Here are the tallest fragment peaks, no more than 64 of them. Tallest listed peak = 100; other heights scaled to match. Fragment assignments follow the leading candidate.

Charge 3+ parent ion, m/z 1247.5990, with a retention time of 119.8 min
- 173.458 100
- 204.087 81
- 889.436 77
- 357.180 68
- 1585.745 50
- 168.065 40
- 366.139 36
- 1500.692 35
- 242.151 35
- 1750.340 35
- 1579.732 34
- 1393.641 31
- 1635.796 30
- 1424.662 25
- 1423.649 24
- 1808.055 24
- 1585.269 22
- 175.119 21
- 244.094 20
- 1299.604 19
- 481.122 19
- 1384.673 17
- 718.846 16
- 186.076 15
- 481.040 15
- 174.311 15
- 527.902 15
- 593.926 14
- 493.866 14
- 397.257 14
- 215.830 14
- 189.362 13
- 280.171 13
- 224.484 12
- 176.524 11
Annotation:
m/z 175.119: y1 +R
m/z 889.436: y7
m/z 1423.649: y12
m/z 1579.732: y14 +GV
m/z 1299.604: y23^2+
m/z 1393.641: y25^2+ +ST
m/z 1500.692: y27^2+ +DV
m/z 1750.340: y32^2+
m/z 242.151: b2 +IQ
m/z 357.180: b3 +D
m/z 244.094: int(QD)
m/z 1424.662: y12 isotope
Peptide: IQDLTGLDVSTAEELQVAN[Deamidated]YGVGGQYEPHFDFAR
Match confidence: outside chance, 30%
Could also be: IQDLTGLDVSTAEELQ[Deamidated]VANYGVGGQYEPHFDFAR [outside chance, 10%]
Precursor neutral mass: 3739.775 Da

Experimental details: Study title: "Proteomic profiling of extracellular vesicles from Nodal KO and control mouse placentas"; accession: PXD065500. The sample was taken from Mus musculus. Extracellular vesicles were isolated from embryonic day 10.5 placentas of control mice and mice with a uterine-specific Nodal knockout. Proteomes of the vesicles were compared to see whether they reflect impaired placentation and midgestational pregnancy complications. EVs from digested placenta isolated by size exclusion chromatography; proteins stacked in SDS-PAGE gel band, reduced, alkylated, trypsin digested; nanoLC EASY-Spray C18, 3 h gradient, Orbitrap Fusion, HCD. Recorded for this sample: material: placental extracellular vesicles; time: embryonic day 10.5; extract: size exclusion chromatography EVs, gel band. The peptides result from digestion with trypsin. Data were collected on Orbitrap Fusion.